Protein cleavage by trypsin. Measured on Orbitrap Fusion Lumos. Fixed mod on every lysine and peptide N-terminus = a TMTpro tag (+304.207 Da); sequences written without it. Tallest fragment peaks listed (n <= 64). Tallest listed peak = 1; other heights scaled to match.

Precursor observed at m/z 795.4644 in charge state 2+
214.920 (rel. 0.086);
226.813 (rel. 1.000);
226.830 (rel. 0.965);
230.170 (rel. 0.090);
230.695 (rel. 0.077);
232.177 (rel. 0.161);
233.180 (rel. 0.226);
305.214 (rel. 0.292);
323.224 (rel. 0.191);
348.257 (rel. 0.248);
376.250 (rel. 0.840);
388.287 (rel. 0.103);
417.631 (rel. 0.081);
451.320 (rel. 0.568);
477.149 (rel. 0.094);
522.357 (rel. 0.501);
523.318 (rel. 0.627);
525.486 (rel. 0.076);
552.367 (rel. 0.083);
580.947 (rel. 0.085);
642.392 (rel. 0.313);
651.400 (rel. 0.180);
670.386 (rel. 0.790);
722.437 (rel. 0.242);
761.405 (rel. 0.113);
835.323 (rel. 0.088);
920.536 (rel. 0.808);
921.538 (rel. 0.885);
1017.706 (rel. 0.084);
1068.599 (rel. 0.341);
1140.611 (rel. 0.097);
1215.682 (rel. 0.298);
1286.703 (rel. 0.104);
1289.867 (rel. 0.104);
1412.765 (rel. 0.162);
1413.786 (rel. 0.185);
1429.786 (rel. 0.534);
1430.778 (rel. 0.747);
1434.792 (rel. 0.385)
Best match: AFFPTAEAK
Posterior probability: 99%
Elemental formula: C63[13C]14H118N12[15N]4O19; Intensity explained: 49%; Cleavages seen: 7 of 8; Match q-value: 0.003; Residues whose order the peaks leave open: P4-T5
Peak assignments:
- 305.214: cleaved tag
- 348.257: a1
- 376.250: b1
- 451.320: y1
- 522.357: y2
- 523.318: b2
- 642.392: a3
- 651.400: y3
- 670.386: b3
- 722.437: y4
- 920.536: y6
- 921.538: y6 M+1